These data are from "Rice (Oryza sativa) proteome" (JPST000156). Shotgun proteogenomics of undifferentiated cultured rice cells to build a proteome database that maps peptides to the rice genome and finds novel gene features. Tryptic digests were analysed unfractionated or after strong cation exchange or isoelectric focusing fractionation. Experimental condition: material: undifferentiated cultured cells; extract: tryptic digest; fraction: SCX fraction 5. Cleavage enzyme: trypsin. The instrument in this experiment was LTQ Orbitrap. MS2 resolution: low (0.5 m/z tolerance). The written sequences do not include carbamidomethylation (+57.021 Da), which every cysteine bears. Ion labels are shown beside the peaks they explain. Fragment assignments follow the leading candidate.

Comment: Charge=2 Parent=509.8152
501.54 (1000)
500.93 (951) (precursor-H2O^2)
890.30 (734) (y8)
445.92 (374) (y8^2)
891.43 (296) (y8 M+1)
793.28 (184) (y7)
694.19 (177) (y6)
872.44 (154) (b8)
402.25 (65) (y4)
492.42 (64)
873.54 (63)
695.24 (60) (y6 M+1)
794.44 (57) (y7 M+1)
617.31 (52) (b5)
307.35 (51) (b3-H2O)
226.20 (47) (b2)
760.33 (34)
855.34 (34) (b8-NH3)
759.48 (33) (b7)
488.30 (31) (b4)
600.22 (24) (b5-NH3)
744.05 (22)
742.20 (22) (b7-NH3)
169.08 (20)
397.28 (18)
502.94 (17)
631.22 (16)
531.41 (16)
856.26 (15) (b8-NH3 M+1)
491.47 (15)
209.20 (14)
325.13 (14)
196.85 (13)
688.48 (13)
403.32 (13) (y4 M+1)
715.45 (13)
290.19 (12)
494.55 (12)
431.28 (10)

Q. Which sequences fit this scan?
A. KPVYEAALK
Chance of being right: 99%

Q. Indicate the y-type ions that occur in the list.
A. y4, y6, y7 and y8.